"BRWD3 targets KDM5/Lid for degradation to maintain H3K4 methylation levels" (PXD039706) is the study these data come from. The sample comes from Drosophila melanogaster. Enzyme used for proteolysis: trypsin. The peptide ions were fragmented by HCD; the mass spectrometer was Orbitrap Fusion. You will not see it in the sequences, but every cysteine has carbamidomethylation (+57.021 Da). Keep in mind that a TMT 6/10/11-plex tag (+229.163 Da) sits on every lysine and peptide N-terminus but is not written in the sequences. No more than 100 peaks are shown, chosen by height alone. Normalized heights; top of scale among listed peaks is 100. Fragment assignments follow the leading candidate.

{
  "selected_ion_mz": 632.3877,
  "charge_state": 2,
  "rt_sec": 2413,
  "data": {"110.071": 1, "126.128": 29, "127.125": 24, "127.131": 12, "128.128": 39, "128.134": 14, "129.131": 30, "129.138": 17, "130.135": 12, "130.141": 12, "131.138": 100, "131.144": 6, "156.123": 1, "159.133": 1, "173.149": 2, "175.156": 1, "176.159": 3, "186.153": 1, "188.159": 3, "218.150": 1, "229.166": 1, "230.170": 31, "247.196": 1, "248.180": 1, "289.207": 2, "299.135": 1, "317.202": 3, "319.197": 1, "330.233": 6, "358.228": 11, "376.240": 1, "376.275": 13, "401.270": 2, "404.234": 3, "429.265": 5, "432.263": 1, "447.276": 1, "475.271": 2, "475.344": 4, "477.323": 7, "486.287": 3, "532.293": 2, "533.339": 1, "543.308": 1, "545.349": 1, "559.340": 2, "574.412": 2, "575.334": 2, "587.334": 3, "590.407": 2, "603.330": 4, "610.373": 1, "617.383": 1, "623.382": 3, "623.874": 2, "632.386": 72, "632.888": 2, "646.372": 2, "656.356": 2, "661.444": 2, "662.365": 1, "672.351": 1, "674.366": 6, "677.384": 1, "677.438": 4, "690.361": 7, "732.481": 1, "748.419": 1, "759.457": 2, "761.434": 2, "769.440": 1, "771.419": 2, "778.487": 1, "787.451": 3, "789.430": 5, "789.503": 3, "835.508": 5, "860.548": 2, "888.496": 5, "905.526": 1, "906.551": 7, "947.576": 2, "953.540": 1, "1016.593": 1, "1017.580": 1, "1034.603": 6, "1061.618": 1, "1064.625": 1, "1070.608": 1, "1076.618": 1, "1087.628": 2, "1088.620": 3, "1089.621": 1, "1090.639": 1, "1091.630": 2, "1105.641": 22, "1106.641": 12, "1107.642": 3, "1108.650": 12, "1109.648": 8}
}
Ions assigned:
y1 376.28
y2 475.34
y3 574.41
y4 661.44
y5 732.48
y6 789.50
y8 947.58
b1 317.20
b2 404.23
b3 475.27
b4 532.29
b5 603.33
b6 690.36
b7 789.43
b8 888.50
y5-NH3++ 358.23
b6-H2O 672.35
b7-H2O 771.42
a1 289.21
a2 376.24
a3 447.28
a5 575.33
a6 662.37
a7 761.43
parent-H2O++ 623.38
parent-NH3++ 623.87
parent++ 632.39
intact tag 230.17
reporter 126.13
reporter 127.13
reporter 127.13
reporter 128.13
reporter 128.13
reporter 129.13
reporter 129.14
reporter 130.14
reporter 130.14
reporter 131.14
reporter 131.14
parent++ iso1 632.89
Proposed peptide: SSAGASVVK [99%]
Modifications: only the fixed ones
Theoretical neutral mass: 1262.7600 Da
Precursor error: +0.7 ppm
Explained intensity: 75%
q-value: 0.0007